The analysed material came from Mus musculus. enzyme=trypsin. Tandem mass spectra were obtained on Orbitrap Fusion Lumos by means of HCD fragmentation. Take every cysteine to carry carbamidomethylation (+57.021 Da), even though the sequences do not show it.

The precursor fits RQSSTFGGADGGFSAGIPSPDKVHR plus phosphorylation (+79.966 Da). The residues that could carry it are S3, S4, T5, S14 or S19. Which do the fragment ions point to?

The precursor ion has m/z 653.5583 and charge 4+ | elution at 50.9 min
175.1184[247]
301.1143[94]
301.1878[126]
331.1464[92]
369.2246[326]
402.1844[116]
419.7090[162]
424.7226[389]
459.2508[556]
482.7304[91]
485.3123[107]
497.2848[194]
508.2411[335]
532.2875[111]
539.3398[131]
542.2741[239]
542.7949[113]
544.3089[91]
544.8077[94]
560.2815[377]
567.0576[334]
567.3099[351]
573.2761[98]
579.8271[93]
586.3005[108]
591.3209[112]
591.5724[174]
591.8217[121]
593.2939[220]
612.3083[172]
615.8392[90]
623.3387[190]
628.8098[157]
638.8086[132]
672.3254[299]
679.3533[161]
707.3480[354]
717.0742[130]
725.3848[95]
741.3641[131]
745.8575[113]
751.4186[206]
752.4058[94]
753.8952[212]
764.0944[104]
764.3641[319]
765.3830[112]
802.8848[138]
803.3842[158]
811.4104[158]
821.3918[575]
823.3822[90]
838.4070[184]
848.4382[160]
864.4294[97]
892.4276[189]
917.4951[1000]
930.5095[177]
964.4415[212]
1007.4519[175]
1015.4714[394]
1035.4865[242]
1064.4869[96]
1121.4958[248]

It sits on S19: RQSSTFGGADGGFSAGIPS[Phospho]PDKVHR. Judged by y8++ at 508.2411, y10++ at 593.2939 and y8+ at 1015.4714, the fit is to S19 and not to S14. A fit to b5+ at 560.2815, b8+ at 821.3918 and y8+ at 1015.4714 is obtained with S19 and not with T5. There is a fit between b5+ at 560.2815, b8+ at 821.3918 and y8+ at 1015.4714 and S19, and none between b5+ at 560.2815, b8+ at 821.3918 and y8+ at 1015.4714 and S4.

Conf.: high, 99%
Matched peaks: y1+ at 175.1184, GGAD internal at 301.1143, y8-H3PO4++ at 459.2508, y8++ at 508.2411, a5+ at 532.2875, y4+ at 539.3398, b5-H2O+ at 542.2741, y10-H3PO4++ at 544.3089, y10-H3PO4++ isotope at 544.8077, b5+ at 560.2815, y11-H3PO4++ at 579.8271, y10++ at 593.2939, y12-H3PO4++ at 623.3387, y11++ at 628.8098, y12++ at 672.3254, a6+ at 679.3533, b6+ at 707.3480, y14-H3PO4++ at 725.3848, y13++ at 745.8575, y6+ at 751.4186, y15-H3PO4++ at 753.8952, b7+ at 764.3641, y15++ at 802.8848, b8-H2O+ at 803.3842, y16-H3PO4++ at 811.4104, b8+ at 821.3918, b18-H2O++ at 838.4070, a9+ at 864.4294, b9+ at 892.4276, y8-H3PO4+ at 917.4951, b10+ at 1007.4519, y8+ at 1015.4714, b11+ at 1064.4869, b12+ at 1121.4958